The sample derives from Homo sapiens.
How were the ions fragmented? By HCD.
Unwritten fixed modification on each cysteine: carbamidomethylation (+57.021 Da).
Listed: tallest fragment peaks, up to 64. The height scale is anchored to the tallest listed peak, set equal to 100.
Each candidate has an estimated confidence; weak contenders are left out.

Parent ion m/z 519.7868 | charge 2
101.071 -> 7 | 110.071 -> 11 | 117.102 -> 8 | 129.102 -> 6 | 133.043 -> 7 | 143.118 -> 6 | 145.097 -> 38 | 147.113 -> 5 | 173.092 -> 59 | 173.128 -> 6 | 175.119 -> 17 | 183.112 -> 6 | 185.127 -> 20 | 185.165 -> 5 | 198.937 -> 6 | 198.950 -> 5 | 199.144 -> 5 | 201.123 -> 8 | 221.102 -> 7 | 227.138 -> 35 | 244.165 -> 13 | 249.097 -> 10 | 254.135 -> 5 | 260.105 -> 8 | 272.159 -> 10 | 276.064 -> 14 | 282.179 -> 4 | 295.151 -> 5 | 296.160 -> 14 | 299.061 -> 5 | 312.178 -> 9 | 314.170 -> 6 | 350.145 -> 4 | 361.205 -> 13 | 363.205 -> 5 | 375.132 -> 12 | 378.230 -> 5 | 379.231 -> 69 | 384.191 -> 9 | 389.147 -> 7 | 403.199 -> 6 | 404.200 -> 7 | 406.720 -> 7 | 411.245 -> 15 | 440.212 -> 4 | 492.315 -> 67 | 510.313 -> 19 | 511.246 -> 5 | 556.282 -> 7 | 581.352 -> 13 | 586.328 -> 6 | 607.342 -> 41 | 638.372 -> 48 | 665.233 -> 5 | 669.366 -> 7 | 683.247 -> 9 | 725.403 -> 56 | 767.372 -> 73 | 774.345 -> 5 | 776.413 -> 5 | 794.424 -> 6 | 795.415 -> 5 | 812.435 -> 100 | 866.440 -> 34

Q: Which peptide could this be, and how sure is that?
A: (+42.01)-AISSGAVVHR (0.99)

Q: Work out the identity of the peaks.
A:
- 812.435: y8
- 725.403: y7
- 638.372: y6
- 227.138: b2
- 510.313: y4
- 175.119: y1
- 411.245: y3
- 296.160: b3-H2O
- 581.352: y5
- 110.071: imm(H)
- 312.178: y2
- 406.720: y8 2+
- 314.170: b3
- 794.424: y8-H2O
- 363.205: y7 2+
- 795.415: y8-NH3
- 511.246: b6-H2O
- 199.144: a2
- 295.151: y2-NH3
- 440.212: b5-H2O

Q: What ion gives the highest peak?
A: m/z 812.435 is identified as y8, representing the last 8 residues (SSGAVVHR), charge 1+.

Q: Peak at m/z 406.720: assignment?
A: The peak at m/z 406.720 is y8 2+: the last 8 residues (SSGAVVHR), charge 2+.

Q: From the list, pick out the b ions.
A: b2 and b3.